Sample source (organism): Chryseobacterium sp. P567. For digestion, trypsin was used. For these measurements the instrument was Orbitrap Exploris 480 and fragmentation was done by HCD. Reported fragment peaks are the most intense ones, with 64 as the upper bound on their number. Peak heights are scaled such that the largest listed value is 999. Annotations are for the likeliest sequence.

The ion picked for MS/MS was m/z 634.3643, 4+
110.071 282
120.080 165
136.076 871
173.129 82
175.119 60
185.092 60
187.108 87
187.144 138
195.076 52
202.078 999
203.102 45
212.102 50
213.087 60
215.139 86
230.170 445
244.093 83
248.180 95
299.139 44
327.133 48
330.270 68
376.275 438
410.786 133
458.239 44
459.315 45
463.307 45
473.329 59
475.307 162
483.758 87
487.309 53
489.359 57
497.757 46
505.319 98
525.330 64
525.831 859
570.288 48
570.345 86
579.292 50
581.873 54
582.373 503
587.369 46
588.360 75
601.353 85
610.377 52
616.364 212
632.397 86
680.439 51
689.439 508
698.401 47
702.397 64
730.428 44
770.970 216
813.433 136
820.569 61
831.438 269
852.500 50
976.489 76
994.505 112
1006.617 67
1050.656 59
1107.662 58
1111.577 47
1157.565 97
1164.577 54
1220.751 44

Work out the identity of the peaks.
376.275	y1
820.569	y3
410.786	y3++
475.307	y4++
1050.656	y5
525.831	y5++
582.373	y6++
689.439	y8++
770.970	y9++
852.500	y10++
588.360	b3
831.438	b6
994.505	b7
497.757	b7++
1157.565	b8
579.292	b8++
680.439	y8-H2O++
213.087	b2-H2O
570.345	b3-H2O
698.401	b5-H2O
813.433	b6-H2O
976.489	b7-H2O
570.288	b8-H2O++
203.102	a2
187.144	int. LT-CO
215.139	int. LT
244.093	int. AGD
299.139	int. YY-CO
327.133	int. YY
459.315	int. TK[TMT6plex]
587.369	int. TK[TMT6plex]AG
601.353	int. K[TMT6plex]AGD
136.076	Y immonium
230.170	whole tag

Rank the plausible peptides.
ETK[TMT6plex]AGDYYLTITESK[TMT6plex]K[TMT6plex], probability 99%